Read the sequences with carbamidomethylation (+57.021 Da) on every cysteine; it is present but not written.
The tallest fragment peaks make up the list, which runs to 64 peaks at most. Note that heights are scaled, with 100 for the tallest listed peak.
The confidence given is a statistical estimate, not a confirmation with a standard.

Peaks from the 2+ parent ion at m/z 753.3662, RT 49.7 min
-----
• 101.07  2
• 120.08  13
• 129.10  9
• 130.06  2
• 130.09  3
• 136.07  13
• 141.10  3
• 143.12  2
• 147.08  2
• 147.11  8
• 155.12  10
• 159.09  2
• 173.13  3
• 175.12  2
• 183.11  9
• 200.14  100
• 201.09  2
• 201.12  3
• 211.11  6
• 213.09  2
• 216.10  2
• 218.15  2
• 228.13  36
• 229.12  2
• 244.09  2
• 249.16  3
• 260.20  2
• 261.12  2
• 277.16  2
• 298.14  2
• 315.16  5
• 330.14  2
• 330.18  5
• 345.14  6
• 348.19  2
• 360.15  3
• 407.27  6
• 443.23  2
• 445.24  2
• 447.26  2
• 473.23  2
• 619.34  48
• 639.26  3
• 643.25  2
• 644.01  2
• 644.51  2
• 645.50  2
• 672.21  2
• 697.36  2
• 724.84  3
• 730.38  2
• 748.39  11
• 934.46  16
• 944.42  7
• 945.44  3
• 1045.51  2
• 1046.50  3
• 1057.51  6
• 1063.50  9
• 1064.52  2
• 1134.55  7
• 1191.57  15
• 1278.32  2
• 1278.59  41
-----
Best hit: NISGAEWEPDFLK
Certainty: high, 99%
Other candidates: nothing close
PTMs: none
Calculated mass: 1504.7198 Da
Precursor mass error: -1.3 ppm
Bonds covered: 10 of 12
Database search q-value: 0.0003
Precursor neutral mass: 1504.718 Da
Fragment assignments:
147.11 y1
260.20 y2
407.27 y3
619.34 y5
748.39 y6
934.46 y7
1063.50 y8
1134.55 y9
1191.57 y10
1278.59 y11
228.13 b2
315.16 b3
443.23 b5
129.10 y1-H2O
130.09 y1-NH3
730.38 y6-H2O
1045.51 y8-H2O
211.11 b2-NH3
298.14 b3-NH3
200.14 a2
173.13 int. IS-CO
183.11 int. IS-H2O
201.09 int. AE
201.12 int. IS
213.09 int. PD
216.10 int. SGA
120.08 immonium F
159.09 immonium W
1046.50 y8-H2O iso1

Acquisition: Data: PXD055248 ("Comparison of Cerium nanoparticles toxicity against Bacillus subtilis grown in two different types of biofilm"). Material from Bacillus subtilis was analysed. Sample details: strain: NCIB3610. Proteolysis: trypsin. The measurements were made on Q Exactive.